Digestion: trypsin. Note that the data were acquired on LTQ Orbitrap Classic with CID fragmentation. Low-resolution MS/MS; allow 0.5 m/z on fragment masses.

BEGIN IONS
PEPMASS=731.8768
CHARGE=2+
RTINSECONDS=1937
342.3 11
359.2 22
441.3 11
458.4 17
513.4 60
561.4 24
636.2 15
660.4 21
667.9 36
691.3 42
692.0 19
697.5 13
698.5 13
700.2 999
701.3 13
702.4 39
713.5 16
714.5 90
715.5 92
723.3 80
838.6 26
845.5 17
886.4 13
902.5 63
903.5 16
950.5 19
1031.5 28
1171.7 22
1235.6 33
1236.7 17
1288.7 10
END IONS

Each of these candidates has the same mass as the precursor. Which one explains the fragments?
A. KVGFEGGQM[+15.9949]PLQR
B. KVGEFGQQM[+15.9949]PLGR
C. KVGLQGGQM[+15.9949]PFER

(A)

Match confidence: 99%
Marked peaks:
mz,ion
513.4,y4
561.4,b5
660.4,y5
667.9,y12^2
902.5,y8
903.5,y8 isotope
950.5,b9
1031.5,y9
1235.6,y11
1236.7,y11 isotope
1288.7,b12